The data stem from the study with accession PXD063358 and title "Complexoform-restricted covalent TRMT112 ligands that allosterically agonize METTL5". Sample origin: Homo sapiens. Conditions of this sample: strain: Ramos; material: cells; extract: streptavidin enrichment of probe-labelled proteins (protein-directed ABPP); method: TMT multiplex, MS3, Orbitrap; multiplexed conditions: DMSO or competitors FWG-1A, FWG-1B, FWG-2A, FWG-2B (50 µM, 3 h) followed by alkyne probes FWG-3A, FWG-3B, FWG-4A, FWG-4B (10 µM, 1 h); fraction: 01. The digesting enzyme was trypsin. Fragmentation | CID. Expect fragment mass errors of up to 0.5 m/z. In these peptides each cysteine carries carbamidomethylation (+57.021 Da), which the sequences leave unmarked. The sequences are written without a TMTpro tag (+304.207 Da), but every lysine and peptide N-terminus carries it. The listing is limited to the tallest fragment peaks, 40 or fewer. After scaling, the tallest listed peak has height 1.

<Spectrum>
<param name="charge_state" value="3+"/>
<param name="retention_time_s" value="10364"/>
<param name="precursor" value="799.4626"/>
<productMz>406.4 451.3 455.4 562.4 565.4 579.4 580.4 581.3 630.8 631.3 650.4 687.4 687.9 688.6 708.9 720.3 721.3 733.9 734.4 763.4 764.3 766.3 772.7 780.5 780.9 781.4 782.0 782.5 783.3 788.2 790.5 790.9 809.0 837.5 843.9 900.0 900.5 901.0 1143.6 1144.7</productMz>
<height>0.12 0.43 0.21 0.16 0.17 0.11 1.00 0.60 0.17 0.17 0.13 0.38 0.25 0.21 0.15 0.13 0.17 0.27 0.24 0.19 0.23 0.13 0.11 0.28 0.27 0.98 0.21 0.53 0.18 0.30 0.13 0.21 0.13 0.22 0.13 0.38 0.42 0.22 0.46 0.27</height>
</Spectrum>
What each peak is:
| m/z | ion |
|---|---|
| 451.3 | y1 |
| 562.4 | y2-18 |
| 565.4 | b8(2+) |
| 580.4 | y2 |
| 631.3 | b9(2+) |
| 687.4 | b10(2+) |
| 780.5 | y4 |
| 809.0 | b12(2+) |
| 837.5 | y5 |
| 900.0 | b14-18(2+) |
Top candidate: ITPLESALMIWGSIEK, probability 90%
Chemical formula: C98[13C]14H184N20[15N]4O30S; Calculated monoisotopic mass: 2395.3682 Da; Precursor error: -0.9 ppm; Backbone bonds with an ion: 7 of 15; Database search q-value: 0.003; From protein: Telomeric repeat-binding factor 1 (TERF1, P54274); Position in protein: 148-163; Taxon: Homo sapiens; Precursor neutral mass: 2395.366 Da; Residues the ladder does not order: I1-L8, S13-I14